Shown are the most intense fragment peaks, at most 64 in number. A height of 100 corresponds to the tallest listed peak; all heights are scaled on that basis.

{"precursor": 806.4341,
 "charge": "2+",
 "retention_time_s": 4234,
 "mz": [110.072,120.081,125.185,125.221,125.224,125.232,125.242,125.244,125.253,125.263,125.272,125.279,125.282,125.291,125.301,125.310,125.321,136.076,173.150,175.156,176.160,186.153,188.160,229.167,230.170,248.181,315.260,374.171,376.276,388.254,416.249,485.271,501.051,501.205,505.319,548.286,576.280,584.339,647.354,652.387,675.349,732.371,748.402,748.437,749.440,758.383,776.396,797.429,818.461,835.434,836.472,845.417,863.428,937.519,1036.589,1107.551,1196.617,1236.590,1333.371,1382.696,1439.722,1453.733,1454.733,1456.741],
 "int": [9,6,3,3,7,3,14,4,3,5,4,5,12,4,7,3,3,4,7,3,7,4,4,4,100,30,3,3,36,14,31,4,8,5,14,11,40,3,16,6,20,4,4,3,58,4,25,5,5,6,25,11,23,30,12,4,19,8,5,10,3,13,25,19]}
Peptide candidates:
1. (+229.16)-WC(+57.02)VTSPFEK(+229.16)	99%
Precursor mass error: +0.2 ppm | Intensity explained: 67% | Organism: Gadus morhua | Observed mass: 1610.854 Da | Order not fixed by the main ion series: none
Explained peaks: y1 at 376.28; y2 at 505.32; y3 at 652.39; y4 at 749.44; y5 at 836.47; y6 at 937.52; y7 at 1036.59; y8 at 1196.62; b1 at 416.25; b2 at 576.28; b3 at 675.35; b4 at 776.40; b5 at 863.43; b7 at 1107.55; b8 at 1236.59; y5-H2O at 818.46; b4-H2O at 758.38; b5-H2O at 845.42; a1 at 388.25; a2 at 548.29; a3 at 647.35; a4 at 748.40; a5 at 835.43; p-H2O++ at 797.43; PFE internal at 374.17; imm(F) at 120.08; cleaved tag at 230.17

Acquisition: Derived from Gadus morhua. Recorded for this sample: material: liver. Digestion: trypsin. The mass spectrometer used was Q Exactive, with HCD as the fragmentation method.